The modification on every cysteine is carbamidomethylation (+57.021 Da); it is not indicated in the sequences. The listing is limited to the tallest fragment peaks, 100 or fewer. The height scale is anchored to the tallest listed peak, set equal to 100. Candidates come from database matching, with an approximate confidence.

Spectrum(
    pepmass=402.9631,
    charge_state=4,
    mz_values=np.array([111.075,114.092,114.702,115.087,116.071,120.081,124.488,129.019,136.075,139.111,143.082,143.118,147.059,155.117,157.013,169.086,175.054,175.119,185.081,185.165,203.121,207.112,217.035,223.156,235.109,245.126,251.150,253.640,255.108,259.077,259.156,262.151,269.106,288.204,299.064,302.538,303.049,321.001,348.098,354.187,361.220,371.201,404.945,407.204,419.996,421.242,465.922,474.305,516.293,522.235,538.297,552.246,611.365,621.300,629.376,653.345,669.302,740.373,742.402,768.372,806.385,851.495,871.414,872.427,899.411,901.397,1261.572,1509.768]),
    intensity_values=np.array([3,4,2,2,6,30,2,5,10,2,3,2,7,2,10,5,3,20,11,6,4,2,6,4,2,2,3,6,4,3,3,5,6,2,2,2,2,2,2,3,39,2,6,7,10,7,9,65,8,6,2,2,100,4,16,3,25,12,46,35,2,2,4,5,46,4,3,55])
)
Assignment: VDRYSFVMHLVSR
Probability correct: 99%
PTMs: none; Calculated monoisotopic mass: 1607.8242 Da; Share of listed intensity explained: 64%; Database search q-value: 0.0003; Observed mass: 1607.823 Da
Marked peaks: 175.119 y1 | 262.151 y2 | 361.220 y3 | 474.305 y4 | 611.365 y5 | 742.402 y6 | 421.242 y7^2 | 538.297 y9^2 | 1509.768 y12 | 371.201 b3 | 621.300 b5 | 768.372 b6 | 245.126 y2-NH3 | 740.373 a6 | 207.112 int. SF-CO | 223.156 int. HL-CO | 235.109 int. SF | 251.150 int. HL | 269.106 int. MH | 407.204 int. RYS | 522.235 int. DRYS | 120.081 immonium F | 136.075 immonium Y

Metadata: Source organism: Enterobacter cloacae. Sample details: strain: ATCC 23355; material: cell lysate; extract: streptavidin enrichment of click-labelled proteins. Enzymatic digestion was performed using trypsin. Which instrument? Q Exactive Plus. Processing: isotope clusters collapsed and converted to charge 1; other peaks left as measured.